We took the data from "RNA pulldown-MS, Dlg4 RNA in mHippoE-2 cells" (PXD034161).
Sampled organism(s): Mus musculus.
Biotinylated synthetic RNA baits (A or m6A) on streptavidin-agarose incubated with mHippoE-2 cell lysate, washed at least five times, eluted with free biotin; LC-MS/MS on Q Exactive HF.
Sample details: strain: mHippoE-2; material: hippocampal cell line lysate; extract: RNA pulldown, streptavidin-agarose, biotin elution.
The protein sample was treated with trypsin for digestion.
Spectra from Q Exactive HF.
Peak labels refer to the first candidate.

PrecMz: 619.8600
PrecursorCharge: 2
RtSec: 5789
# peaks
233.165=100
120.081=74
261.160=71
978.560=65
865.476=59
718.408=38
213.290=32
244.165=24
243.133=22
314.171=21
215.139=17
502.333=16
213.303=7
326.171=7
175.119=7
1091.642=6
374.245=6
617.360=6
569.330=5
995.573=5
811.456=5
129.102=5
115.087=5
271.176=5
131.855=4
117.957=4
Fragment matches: 175.119 is y1+ +R, 502.333 is y4+ +TLL, 617.360 is y5+ +D, 718.408 is y6+ +T, 865.476 is y7+ +F, 978.560 is y8+ +L, 1091.642 is y9+ +L, 261.160 is b2+ +FL, 374.245 is b3+ +L, 271.176 is y2-NH3+, 233.165 is a2+, 215.139 is internal TL, 120.081 is immonium F
Peptide matches: {"FLLFTDTLLR": 0.99}
Modified residues: none
Precursor mass error: -1.3 ppm
Neutral mass: 1237.705 Da